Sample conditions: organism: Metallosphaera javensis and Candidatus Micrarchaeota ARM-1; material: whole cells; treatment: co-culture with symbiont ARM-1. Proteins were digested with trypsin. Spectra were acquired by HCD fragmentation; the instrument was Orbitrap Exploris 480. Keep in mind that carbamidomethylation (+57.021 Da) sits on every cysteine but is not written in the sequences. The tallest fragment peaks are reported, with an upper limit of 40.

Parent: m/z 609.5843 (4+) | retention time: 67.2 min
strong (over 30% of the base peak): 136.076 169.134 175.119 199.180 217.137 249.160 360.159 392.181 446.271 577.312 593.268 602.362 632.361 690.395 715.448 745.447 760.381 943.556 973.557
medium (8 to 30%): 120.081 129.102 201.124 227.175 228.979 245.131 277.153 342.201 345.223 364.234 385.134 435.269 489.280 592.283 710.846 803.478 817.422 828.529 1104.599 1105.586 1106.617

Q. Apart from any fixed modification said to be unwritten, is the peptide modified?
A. No, there is none to report.

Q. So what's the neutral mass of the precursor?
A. Using (m/z − 1.00728) × 4, the mass is 2434.308 Da.

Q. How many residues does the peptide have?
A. Peptide length = 22 residues.

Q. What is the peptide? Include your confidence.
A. IIHAIDNMKPGDDVILIMTLGR
Confidence: 0.99
Alternatives: none found

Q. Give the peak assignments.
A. 175.119: y1+, 199.180: a2+, 227.175: b2+, 345.223: y3+, 364.234: b3+, 385.134: int. PGDD, 435.269: b4+, 446.271: y4+, 577.312: y5+, 690.395: y6+, 710.846: b13++, 760.381: b14++, 803.478: y7+
Likely co-fragmented peptide: IMDIIIDAVSK (2+), giving 245.131: b2+, 360.159: b3+, 632.361: y6+, 745.447: y7+, 973.557: y9+, 1104.599: y10+